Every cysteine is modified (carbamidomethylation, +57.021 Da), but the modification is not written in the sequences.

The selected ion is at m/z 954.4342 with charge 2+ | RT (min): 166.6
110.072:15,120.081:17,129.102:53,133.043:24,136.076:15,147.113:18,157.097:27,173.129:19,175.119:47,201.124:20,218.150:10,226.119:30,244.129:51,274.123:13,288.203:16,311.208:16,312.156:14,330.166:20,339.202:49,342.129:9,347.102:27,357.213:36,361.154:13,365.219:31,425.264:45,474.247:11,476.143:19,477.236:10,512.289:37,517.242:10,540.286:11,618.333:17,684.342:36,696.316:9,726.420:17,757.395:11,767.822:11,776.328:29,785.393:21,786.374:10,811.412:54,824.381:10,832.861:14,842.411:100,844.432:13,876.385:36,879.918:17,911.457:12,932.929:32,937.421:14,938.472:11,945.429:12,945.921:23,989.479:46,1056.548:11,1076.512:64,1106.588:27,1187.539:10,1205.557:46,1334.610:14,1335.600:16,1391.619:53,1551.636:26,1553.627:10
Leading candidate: [Carbamyl]-LSLCGEESFGTGSDHIR, high, 99%
Modifications: carbamylation on the N-terminus
Precursor mass error: +3.1 ppm
Matched intensity: 68%
Cleavages seen: 14 of 16
Protein: Phosphoglucomutase-1 (PGM1, P36871)
Location: 371-387
Precursor neutral mass: 1906.854 Da
Stretches of unproven order: G5-E6, G12-S13
Assigned peaks:
842.41  y8
1076.51  y10
129.10  a1
1391.62  y13
244.13  b2
339.20  b3-H2O
175.12  y1
989.48  y9
1205.56  y11
425.26  y3
684.34  y6
357.21  b3
876.39  y16++
226.12  b2-H2O
776.33  y14++
347.10  internal-CGE
157.10  b1
1551.64  y14
133.04  imm C(cam)
945.92  prec-NH3++
785.39  y7
201.12  internal-SL
476.14  internal-CGEE
173.13  internal-SL-CO
120.08  imm F
288.20  y2
110.07  imm H
274.12  internal-LC
361.15  internal-SLC
945.43  prec-H2O++
540.29  y4
767.82  y14-NH3++
517.24  b4
1187.54  y11-H2O
696.32  y13++

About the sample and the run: Species of origin: Homo sapiens. Sample details: material: cell line; strain: KURAMOCHI. Proteolysis was carried out with trypsin. The technique used to fragment the peptides was HCD.